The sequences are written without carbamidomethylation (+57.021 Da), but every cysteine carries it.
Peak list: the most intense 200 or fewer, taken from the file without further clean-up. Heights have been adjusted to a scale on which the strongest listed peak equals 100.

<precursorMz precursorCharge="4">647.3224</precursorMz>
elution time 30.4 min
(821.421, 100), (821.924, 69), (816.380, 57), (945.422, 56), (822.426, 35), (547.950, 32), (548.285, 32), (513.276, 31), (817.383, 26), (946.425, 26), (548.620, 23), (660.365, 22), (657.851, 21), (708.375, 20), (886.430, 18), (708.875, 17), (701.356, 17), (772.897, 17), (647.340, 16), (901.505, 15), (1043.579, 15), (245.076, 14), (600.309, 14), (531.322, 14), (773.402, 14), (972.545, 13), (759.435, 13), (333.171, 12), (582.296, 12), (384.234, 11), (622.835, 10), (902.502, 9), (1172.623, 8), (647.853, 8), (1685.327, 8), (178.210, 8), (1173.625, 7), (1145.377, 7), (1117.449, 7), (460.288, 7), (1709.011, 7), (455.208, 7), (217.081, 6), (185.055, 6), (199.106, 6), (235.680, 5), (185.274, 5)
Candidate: RGVAESTDEPETAAEAAAAVEAGGKAK (almost certain, 99%)
PTMs: none
Chemical formula: C106H176N32O43
Mass error: +1.4 ppm
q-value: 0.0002
Protein: Protein translocase subunit SecE (secE, I7G5B1)
Species: Mycolicibacterium smegmatis
Observed mass: 2585.260 Da
Annotated peaks: [(217.08, "internal ES"), (245.08, "internal DE"), (384.23, "b4+"), (460.29, "y5+"), (513.28, "b5+"), (531.32, "y6+"), (547.95, "y18+++"), (548.29, "y18+++ 13C"), (548.62, "y18+++ 13C2"), (582.30, "b6-H2O+"), (600.31, "b6+"), (657.85, "y15++"), (660.37, "y7+"), (701.36, "b7+"), (708.38, "y16++"), (708.88, "y16++ 13C"), (759.44, "y8+"), (772.90, "y17++"), (773.40, "y17++ 13C"), (816.38, "b8+"), (817.38, "b8+ 13C"), (821.42, "y18++"), (821.92, "y18++ 13C"), (822.43, "y18++ 13C2"), (901.51, "y10+"), (902.50, "y10+ 13C"), (945.42, "b9+"), (946.43, "b9+ 13C"), (972.55, "y11+"), (1043.58, "y12+"), (1172.62, "y13+"), (1173.63, "y13+ 13C")]

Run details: Material from Mycolicibacterium smegmatis was analysed. Sample details: material: cells; genotype: wild type (untagged); time: stationary phase (24 h); medium: Middlebrook 7H9 with 0.2% glycerol and 0.05% Tween 80; extract: anti-FLAG immunoprecipitation eluate. The peptides come from proteins digested with trypsin. Acquisition: HCD on Orbitrap Fusion Lumos.